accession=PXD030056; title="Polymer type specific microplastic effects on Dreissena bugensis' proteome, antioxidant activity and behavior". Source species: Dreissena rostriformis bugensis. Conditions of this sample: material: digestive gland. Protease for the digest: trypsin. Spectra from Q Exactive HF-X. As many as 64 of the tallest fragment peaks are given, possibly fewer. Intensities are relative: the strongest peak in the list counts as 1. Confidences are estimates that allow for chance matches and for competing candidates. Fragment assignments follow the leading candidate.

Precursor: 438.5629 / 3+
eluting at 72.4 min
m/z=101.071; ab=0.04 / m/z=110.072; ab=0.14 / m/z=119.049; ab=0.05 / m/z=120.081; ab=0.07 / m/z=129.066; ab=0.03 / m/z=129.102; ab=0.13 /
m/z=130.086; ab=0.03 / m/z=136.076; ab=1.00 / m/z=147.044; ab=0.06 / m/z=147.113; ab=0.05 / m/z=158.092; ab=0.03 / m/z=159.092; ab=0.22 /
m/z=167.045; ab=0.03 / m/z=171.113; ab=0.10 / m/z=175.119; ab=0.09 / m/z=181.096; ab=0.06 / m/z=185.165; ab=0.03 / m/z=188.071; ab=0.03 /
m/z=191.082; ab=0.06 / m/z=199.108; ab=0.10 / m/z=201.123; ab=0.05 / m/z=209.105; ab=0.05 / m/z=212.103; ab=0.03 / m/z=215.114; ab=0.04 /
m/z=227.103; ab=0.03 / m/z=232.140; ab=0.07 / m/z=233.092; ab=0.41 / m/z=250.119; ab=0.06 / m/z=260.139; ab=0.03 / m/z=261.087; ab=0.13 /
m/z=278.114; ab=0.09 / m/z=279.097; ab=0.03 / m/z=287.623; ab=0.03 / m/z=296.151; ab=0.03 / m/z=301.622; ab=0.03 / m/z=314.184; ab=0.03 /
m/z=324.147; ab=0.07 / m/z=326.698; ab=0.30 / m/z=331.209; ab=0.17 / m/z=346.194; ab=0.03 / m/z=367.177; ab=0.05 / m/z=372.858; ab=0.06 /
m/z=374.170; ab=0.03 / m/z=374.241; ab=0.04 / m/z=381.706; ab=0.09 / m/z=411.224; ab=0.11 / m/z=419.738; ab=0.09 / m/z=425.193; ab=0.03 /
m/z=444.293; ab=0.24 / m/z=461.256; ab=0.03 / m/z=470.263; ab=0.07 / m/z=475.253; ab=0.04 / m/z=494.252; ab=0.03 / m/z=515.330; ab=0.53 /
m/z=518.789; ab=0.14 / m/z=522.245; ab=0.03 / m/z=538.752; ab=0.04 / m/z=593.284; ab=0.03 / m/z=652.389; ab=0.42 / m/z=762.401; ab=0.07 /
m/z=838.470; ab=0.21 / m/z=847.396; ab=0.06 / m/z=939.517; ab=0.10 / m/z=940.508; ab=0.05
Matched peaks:
  175.119 y1 +R
  232.140 y2 +G
  331.209 y3 +V
  444.293 y4 +I
  515.330 y5 +A
  652.389 y6 +H
  326.698 y6²⁺
  838.470 y7 +W
  419.738 y7²⁺
  939.517 y8 +T
  470.263 y8²⁺
  518.789 y9²⁺ +P
  346.194 y9³⁺
  278.114 b2 +YN
  158.092 y1-NH3
  215.114 y2-NH3
  314.184 y3-NH3
  411.224 y7-NH3²⁺
  461.256 y8-H2O²⁺
  261.087 b2-NH3
  250.119 a2
  171.113 int. PT-CO
  181.096 int. PT-H2O
  199.108 int. PT
  209.105 int. HA
  212.103 int. NP
  296.151 int. WH-CO
  324.147 int. WH
  425.193 int. TWH
  522.245 int. PTWH
  593.284 int. PTWHA
  110.072 imm(H)
  136.076 imm(Y)
  159.092 imm(W)
Candidate peptides:
* YNPTWHAIVGR, 0.99
Modified residues: none
Theoretical neutral mass: 1312.6677 Da
Explained intensity: 73%
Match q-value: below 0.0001
Order not shown by the fragments: Y1-N2